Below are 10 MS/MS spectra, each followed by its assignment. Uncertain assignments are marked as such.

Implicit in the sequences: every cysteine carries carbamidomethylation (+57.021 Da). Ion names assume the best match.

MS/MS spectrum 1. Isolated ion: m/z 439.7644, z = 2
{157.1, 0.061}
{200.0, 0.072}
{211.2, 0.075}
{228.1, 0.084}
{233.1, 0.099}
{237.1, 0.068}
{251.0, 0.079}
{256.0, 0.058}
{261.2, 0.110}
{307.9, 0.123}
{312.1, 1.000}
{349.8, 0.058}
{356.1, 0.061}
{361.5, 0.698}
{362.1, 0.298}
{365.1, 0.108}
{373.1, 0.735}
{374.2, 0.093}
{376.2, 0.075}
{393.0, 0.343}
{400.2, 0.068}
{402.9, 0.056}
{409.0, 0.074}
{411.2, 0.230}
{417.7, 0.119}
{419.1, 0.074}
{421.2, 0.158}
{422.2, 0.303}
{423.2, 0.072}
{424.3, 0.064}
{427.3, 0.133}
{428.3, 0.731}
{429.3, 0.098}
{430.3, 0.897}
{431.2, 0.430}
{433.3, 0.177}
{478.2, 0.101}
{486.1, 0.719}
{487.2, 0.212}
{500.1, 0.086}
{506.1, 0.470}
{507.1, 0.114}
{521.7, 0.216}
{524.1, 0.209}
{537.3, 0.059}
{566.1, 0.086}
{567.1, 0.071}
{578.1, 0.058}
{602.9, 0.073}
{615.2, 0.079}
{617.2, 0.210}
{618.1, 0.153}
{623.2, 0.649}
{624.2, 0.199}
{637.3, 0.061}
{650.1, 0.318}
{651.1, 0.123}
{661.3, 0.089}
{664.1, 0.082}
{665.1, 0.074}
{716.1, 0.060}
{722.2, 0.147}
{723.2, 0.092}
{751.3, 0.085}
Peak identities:
y5^2+ 312.1
precursor-18^2+ 430.3
y3 373.1
y4 486.1
y6^2+ 361.5
y5 623.2
b5 506.1
b4 393.0
y7^2+ 411.2
y4 M+1 487.2
y5 M+1 624.2
y6 722.2
b5 M+1 507.1
a5 478.2
y3 M+1 374.2
a3 228.1
y3-17 356.1
b3 256.0
Leading candidate: GVVHLPTR
Estimated confidence: 0.90
Molecular formula: C39H67N13O10; Monoisotopic mass: 877.5134 Da; Error: +1.0 ppm; Share of listed intensity explained: 53%; Bond coverage: 5 of 7

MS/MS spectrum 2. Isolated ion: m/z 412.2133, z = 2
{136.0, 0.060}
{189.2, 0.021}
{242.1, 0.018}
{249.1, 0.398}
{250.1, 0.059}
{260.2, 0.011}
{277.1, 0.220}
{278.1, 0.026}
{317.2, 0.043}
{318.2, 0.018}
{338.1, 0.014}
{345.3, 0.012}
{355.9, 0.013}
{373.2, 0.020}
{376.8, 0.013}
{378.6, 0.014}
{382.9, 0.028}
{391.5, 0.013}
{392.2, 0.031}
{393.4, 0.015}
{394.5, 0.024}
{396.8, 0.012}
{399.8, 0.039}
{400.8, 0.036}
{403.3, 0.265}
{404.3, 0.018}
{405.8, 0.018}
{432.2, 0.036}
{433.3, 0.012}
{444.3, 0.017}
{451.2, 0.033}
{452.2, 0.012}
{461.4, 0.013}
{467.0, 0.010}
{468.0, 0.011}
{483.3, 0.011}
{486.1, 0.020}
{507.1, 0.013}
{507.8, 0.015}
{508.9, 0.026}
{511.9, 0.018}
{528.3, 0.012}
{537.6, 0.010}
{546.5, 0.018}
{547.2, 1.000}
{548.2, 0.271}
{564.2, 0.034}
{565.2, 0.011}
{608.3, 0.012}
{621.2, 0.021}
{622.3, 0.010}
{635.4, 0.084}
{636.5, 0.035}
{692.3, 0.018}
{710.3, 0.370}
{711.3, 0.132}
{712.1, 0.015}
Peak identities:
y5 547.2
a2 249.1
y6 710.3
y5 M+1 548.2
precursor-18^2+ 403.3
b2 277.1
y6 M+1 711.3
imm Y 136.0
y3 317.2
y4 432.2
b5 564.2
b3 392.2
y4 M+1 433.3
b5 M+1 565.2
Leading candidate: LYDDGLK
Estimated confidence: 0.85
Molecular formula: C37H58N8O13; Monoisotopic mass: 822.4123 Da; Error: -0.3 ppm; Share of listed intensity explained: 77%; Bond coverage: 5 of 6

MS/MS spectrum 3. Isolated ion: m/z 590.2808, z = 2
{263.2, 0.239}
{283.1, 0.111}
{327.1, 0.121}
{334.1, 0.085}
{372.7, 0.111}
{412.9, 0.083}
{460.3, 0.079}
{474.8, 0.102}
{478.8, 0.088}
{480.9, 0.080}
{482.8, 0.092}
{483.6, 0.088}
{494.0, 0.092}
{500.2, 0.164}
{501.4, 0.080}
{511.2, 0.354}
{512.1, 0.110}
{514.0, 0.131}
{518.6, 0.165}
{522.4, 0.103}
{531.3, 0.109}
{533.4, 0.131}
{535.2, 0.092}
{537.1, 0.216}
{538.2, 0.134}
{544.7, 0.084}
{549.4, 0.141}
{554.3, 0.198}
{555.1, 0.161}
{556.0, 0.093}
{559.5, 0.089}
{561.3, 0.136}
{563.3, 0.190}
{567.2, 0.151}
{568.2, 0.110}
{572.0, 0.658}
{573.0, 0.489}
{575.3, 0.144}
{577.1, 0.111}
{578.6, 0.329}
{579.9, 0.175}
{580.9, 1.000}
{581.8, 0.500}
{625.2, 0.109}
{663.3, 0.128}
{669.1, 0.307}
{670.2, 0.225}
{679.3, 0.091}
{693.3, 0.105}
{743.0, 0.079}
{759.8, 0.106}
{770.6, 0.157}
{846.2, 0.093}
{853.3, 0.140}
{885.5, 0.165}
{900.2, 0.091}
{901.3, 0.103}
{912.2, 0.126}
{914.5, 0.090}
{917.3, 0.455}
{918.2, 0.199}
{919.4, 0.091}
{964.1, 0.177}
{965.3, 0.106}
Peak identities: no assignments
Leading candidate: no confident match

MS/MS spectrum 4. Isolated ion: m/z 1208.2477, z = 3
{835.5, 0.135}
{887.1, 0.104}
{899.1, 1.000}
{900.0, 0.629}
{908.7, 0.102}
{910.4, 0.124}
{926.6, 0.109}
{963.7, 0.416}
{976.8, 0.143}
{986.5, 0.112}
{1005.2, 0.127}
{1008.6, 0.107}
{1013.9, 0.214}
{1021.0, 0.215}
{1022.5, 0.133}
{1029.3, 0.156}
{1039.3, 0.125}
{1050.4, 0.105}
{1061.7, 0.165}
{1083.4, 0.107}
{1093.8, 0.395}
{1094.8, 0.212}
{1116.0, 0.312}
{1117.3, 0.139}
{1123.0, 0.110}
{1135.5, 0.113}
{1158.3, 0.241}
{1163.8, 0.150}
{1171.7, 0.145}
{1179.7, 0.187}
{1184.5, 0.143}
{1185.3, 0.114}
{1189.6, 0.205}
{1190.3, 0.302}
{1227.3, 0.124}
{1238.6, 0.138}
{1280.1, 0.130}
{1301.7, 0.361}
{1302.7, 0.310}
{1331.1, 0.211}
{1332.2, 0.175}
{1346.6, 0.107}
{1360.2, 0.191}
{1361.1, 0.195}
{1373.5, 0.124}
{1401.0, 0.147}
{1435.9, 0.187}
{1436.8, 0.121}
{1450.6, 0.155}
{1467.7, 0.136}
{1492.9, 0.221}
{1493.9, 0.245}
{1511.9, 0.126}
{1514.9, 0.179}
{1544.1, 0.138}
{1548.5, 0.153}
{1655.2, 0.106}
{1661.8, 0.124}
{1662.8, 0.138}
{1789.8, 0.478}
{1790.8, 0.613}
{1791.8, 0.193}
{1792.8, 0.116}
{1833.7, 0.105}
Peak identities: no assignments
Leading candidate: no confident match

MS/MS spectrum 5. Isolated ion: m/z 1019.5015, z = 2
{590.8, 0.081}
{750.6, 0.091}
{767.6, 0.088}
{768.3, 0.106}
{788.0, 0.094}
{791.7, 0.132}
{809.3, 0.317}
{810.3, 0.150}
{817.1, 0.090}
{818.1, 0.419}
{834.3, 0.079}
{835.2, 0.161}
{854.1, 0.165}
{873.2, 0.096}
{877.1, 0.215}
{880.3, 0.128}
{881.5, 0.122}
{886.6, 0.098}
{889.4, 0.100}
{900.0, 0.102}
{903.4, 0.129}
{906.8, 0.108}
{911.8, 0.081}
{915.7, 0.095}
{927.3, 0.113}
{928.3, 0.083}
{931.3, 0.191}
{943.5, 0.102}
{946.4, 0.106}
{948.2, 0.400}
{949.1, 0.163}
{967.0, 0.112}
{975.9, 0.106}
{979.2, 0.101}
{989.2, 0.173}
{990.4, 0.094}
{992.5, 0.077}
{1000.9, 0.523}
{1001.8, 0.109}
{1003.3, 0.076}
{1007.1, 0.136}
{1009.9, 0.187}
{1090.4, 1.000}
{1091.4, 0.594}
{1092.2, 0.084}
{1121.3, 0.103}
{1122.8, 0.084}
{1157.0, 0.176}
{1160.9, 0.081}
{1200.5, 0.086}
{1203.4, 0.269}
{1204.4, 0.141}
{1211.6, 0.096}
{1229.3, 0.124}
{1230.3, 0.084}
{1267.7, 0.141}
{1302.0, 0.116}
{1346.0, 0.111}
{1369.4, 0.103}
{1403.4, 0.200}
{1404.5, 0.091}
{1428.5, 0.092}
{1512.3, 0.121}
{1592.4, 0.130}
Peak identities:
y9 1090.4
y9 M+1 1091.4
b9 948.2
y6 809.3
y10 1203.4
b9 M+1 949.1
b8 835.2
y6 M+1 810.3
y10 M+1 1204.4
y7 880.3
b12 1229.3
b8-18 817.1
b12 M+1 1230.3
Leading candidate: DESM[+15.9949]GVTVIPLAPLYM[+15.9949]NR
Estimated confidence: 0.75

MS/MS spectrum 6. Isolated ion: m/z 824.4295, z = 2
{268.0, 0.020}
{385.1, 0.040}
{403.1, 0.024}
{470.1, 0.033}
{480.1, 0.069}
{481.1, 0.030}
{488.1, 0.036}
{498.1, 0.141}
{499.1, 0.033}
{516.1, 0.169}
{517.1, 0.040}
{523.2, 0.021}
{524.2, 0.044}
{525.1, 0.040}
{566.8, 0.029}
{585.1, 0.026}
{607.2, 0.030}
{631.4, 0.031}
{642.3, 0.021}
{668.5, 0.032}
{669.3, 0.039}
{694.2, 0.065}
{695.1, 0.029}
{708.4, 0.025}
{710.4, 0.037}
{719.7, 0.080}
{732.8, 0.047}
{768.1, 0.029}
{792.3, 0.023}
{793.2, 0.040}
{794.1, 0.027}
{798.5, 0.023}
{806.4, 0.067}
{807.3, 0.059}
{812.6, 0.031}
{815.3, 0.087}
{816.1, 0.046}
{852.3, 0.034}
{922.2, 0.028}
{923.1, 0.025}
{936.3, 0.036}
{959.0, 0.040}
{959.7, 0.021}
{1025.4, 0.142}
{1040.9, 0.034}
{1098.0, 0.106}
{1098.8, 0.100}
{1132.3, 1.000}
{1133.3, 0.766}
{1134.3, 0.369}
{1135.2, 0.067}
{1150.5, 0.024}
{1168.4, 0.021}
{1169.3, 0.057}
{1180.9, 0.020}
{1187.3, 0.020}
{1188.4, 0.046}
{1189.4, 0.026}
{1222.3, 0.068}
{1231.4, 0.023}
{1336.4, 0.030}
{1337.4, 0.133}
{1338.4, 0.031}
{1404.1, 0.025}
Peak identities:
y10 1132.3
y10 M+1 1133.3
b5 516.1
b5-18 498.1
precursor-18^2+ 815.3
y4 480.1
y6 694.2
y7 793.2
b5 M+1 517.1
y13^2+ 710.4
a5 488.1
b9-18 936.3
b5-18 M+1 499.1
y4 M+1 481.1
b13-18 1336.4
y10^2+ 566.8
y6 M+1 695.1
a6 585.1
b7-18 708.4
b11-18 1150.5
y11 1231.4
b11 1168.4
Leading candidate: IDTSVPIEVTIGEM[+15.9949]K
Estimated confidence: 0.80
Alternative assignments: VDTTVPIEVTIGEM[+15.9949]K [0.10]
Another sequence also explains some of the peaks.

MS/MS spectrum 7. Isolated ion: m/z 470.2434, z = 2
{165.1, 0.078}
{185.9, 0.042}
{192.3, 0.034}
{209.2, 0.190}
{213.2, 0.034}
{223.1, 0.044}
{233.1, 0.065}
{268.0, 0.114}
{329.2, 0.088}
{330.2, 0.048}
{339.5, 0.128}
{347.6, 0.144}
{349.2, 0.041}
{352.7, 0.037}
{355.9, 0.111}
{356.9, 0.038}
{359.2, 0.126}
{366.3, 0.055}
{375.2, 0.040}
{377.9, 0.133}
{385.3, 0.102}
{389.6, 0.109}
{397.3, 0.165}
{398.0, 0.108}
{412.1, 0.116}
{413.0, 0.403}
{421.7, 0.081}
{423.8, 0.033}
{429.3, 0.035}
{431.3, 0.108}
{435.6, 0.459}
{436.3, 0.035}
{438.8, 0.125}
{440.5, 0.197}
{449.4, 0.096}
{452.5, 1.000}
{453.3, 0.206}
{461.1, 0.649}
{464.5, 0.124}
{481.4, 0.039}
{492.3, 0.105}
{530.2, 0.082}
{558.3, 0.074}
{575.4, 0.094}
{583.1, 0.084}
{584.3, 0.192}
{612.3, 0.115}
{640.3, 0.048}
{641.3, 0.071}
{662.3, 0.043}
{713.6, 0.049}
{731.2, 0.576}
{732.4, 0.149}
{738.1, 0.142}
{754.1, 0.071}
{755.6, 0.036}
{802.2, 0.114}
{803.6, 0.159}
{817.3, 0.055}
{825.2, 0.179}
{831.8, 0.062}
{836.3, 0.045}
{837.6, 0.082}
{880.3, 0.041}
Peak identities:
precursor-18^2+ 461.1
y7 731.2
b4 413.0
y6 584.3
b8^2+ 397.3
y7 M+1 732.4
y8 802.2
b3 355.9
y7^2+ 366.3
b3 M+1 356.9
Leading candidate: HAFGSHGVK
Estimated confidence: 0.80

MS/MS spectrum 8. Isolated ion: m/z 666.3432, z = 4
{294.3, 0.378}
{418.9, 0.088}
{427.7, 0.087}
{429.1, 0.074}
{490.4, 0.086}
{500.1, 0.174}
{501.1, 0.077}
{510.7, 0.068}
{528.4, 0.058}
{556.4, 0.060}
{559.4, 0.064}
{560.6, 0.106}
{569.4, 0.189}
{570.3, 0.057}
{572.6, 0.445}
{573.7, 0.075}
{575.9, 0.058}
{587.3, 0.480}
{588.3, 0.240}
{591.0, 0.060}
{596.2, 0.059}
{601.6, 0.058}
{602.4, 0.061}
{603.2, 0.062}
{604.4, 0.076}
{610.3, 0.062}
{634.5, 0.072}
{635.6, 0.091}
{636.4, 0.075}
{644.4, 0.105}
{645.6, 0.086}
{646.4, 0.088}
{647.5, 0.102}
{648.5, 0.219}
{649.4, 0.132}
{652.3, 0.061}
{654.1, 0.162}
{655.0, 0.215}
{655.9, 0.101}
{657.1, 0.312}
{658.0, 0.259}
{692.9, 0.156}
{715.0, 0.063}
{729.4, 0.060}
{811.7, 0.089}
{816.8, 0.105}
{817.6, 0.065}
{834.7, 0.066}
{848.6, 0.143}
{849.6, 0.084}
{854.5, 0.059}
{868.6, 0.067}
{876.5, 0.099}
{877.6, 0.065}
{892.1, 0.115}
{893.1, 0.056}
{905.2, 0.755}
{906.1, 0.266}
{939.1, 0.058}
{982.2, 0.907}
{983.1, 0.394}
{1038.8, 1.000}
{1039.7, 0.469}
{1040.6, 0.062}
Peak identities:
b19^2+ 1038.8
b18^2+ 982.2
b16^2+ 905.2
y5 587.3
y5^2+ 294.3
y5 M+1 588.3
b18^3+ 655.0
b19^3+ 692.9
b15^2+ 848.6
y22^3+ 816.8
y8^2+ or b8-18^2+ 427.7
y4 or b5 490.4
Leading candidate: TLSSTHNMEEVISHELPGLPTITR
Estimated confidence: 0.85
Molecular formula: C114H188N32O39S; Monoisotopic mass: 2661.3432 Da; Error: +0.2 ppm; Share of listed intensity explained: 43%; Bond coverage: 5 of 23

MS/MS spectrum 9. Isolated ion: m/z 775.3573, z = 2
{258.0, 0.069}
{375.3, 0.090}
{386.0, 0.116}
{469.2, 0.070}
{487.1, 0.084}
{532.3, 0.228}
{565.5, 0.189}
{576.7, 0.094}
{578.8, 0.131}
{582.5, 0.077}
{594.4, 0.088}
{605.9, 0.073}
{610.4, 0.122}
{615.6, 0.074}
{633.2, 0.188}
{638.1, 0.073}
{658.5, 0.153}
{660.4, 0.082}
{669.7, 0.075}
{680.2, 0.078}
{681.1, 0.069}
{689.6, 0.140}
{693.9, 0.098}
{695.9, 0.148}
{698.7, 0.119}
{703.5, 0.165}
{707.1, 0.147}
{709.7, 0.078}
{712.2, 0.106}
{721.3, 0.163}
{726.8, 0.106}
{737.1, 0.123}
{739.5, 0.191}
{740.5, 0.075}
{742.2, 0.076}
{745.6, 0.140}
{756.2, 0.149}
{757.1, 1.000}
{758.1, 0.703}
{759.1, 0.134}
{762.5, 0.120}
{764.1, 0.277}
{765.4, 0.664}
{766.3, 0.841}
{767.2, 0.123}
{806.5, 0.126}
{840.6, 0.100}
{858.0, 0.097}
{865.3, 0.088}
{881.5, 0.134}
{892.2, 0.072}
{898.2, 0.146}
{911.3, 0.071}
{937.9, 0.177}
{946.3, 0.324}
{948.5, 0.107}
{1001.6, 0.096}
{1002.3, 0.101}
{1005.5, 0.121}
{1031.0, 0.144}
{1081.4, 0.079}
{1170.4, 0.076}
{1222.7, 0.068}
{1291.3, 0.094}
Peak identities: no assignments
Leading candidate: not identified

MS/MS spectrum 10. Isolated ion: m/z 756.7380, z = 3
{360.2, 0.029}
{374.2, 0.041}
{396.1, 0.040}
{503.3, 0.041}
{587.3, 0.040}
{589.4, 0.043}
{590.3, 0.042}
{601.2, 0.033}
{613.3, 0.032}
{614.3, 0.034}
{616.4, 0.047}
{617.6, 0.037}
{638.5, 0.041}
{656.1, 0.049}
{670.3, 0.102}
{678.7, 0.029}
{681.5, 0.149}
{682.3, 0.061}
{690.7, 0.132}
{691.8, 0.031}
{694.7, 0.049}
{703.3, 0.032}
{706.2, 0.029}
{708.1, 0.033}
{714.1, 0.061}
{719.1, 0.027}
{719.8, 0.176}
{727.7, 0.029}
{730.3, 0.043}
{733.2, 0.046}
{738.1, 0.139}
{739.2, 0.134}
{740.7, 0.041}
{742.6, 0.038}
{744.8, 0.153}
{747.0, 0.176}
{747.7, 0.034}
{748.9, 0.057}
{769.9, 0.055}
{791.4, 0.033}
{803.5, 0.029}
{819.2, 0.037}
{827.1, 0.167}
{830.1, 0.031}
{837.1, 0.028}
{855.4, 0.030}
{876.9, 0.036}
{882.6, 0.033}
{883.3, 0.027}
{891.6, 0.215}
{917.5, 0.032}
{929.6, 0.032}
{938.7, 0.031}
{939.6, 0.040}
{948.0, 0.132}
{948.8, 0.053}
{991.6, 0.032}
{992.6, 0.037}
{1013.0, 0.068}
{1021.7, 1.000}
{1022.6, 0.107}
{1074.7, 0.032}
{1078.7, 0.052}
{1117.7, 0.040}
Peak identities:
y18^2+ 1021.7
y16^2+ 891.6
y13^2+ 719.8
y15^2+ 827.1
y18^3+ 681.5
y17^2+ 948.0
y12^2+ 670.3
b5 616.4
b3 374.2
b8 929.6
b17^2+ 917.5
Leading candidate: IIFIEDVVDGIENAPHAFIR
Estimated confidence: 0.95
Molecular formula: C105H162N26O30; Monoisotopic mass: 2267.1950 Da; Error: -1.3 ppm; Share of listed intensity explained: 44%; Bond coverage: 7 of 19

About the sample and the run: Species of origin: Ceratopteris richardii. The peptides result from digestion with trypsin. Measured on Orbitrap Fusion. Expect fragment mass errors of up to 0.5 m/z.